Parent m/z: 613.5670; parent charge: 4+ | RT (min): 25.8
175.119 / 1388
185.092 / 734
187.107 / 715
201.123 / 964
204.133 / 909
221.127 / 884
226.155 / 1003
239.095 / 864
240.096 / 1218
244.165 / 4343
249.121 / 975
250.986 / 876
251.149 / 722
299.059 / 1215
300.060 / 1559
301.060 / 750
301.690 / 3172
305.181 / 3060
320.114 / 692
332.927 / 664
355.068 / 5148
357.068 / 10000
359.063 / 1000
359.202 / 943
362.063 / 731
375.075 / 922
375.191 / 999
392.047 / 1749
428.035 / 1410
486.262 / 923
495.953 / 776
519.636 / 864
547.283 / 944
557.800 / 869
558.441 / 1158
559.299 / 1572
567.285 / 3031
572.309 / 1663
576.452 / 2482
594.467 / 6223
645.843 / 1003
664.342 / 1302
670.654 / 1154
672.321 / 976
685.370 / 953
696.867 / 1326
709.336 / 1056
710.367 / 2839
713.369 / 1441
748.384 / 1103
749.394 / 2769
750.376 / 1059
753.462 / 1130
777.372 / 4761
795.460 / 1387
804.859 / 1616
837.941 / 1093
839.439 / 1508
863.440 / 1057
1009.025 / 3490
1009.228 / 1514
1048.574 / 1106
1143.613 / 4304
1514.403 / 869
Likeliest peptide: AAM[Oxidation]RPSFPSVTFPNHYTLITGK 0.90
Mods: oxidation on M3
Calculated mass: 2450.2417 Da
Precursor mass error: -1.1 ppm
Matched intensity: 19%
Bond coverage: 6 of 21
Protein's organism: Caulobacter vibrioides
Peak labels: 204.133 -> y2; 305.181 -> y3; 795.460 -> y7; 1143.613 -> y10; 572.309 -> y10 2+; 645.843 -> y11 2+; 837.941 -> y15 2+; 777.372 -> b7; 187.107 -> y2-NH3; 201.123 -> y4-NH3 2+; 713.369 -> b7-CH4SO

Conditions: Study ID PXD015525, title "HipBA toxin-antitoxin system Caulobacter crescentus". The analysed material came from Caulobacter vibrioides NA1000. Recorded for this sample: strain: NA1000; material: cells; genotype: wild type; time: exponential phase; medium: PYE; extract: SCX fraction, IMAC phosphopeptide enrichment. Proteins were subjected to digestion with trypsin. Spectra from Q Exactive, fragmentation method HCD.